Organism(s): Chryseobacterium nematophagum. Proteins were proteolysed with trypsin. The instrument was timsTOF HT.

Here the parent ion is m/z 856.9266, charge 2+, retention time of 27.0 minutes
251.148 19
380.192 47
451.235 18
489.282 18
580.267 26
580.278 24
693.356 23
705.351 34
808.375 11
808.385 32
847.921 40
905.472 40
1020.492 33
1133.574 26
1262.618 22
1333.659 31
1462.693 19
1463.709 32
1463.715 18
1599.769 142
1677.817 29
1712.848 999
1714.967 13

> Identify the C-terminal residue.
Arginine (R).

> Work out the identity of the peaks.
m/z 489.282: y4
m/z 705.351: y6
m/z 905.472: y8
m/z 1020.492: y9
m/z 1133.574: y10
m/z 1262.618: y11
m/z 1333.659: y12
m/z 1462.693: y13
m/z 1599.769: y14
m/z 251.148: b2
m/z 380.192: b3
m/z 451.235: b4
m/z 580.278: b5
m/z 693.356: b6
m/z 808.385: b7
m/z 847.921: precursor-H2O++
m/z 1712.848: precursor
m/z 1463.709: y13 iso1

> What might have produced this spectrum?
LHQ[Deamidated]AELDSITDEGKR
Chance of being right: 0.99
Alternatives: none close

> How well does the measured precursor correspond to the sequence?
By calculation the m/z is 856.9261, which means an error of +0.6 ppm.

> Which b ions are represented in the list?
b2, b3, b4, b5, b6 and b7.

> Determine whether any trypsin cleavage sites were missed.
1 left uncut: after K14.

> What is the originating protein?
Carbonic anhydrase (D1631_01990, A0A3M7LFR2), residues 130 to 144.